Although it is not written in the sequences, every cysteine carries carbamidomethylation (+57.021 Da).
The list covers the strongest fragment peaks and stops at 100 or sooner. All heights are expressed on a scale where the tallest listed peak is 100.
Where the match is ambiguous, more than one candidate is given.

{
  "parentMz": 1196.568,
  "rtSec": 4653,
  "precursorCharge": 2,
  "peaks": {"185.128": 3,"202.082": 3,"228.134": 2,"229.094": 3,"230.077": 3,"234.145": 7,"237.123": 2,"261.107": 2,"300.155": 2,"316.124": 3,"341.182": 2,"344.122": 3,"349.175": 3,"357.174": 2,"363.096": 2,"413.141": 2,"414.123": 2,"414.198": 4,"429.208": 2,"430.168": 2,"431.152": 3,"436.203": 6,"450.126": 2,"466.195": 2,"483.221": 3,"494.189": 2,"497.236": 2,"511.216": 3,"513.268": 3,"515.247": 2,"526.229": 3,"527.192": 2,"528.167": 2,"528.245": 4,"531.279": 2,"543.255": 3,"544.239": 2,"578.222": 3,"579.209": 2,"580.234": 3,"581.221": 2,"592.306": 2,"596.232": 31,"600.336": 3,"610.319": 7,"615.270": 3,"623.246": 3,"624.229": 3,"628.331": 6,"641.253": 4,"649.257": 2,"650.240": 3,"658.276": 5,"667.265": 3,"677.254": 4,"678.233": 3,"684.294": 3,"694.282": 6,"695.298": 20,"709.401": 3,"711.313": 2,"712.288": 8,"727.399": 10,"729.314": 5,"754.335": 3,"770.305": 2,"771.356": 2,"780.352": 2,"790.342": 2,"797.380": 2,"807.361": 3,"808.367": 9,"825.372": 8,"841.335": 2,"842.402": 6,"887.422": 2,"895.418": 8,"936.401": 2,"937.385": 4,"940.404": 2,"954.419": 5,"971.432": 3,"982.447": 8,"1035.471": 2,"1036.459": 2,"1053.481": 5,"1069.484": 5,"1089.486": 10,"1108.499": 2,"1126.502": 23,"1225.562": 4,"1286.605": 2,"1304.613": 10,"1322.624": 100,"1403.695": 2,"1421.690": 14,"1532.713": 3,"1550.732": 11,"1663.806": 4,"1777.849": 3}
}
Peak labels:
234.15 → y2 +SK
349.18 → y3 +D
436.20 → y4 +S
596.23 → y5 +C
695.30 → y6 +V
895.42 → y8 +SL
982.45 → y9 +S
1069.48 → y10 +S
1126.50 → y11 +G
1225.56 → y12 +V
1322.62 → y13 +P
1421.69 → y14 +V
1550.73 → y15 +E
1663.81 → y16 +I
1777.85 → y17 +N
185.13 → b2 +AL
300.16 → b3 +D
414.20 → b4 +N
528.25 → b5 +N
615.27 → b6 +S
729.31 → b7 +N
842.40 → b8 +I
971.43 → b9 +E
578.22 → y5-H2O
579.21 → y5-NH3
1108.50 → y11-H2O
1304.61 → y13-H2O
1403.70 → y14-H2O
1532.71 → y15-H2O
511.22 → b5-NH3
711.31 → b7-H2O
712.29 → b7-NH3
825.37 → b8-NH3
954.42 → b9-NH3
1053.48 → b10-NH3
202.08 → internal-NS
228.13 → internal-NI
229.09 → internal-NN
230.08 → internal-DN
316.12 → internal-NNS
341.18 → internal-PVGS
344.12 → internal-DNN
357.17 → internal-NIE
363.10 → internal-CSD
429.21 → internal-NSNI
430.17 → internal-NNSN
431.15 → internal-DNNS
450.13 → internal-CSDS
515.25 → internal-PVGSSS
Assignment: ALDNNSNIEVPVGSSSLVCSDSK
Est. probability: 99%
Mods: only the fixed ones; Calculated monoisotopic mass: 2391.1224 Da; Share of listed intensity explained: 69%; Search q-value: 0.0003; Precursor neutral mass: 2391.121 Da; Residues the ladder does not order: A1-L2, S16-L17, S22-K23

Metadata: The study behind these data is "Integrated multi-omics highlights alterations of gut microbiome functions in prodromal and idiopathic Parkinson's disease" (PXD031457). Recorded for this sample: organism: human gut metagenome; material: feces. The protease here was trypsin. For these measurements the instrument was Q Exactive HF.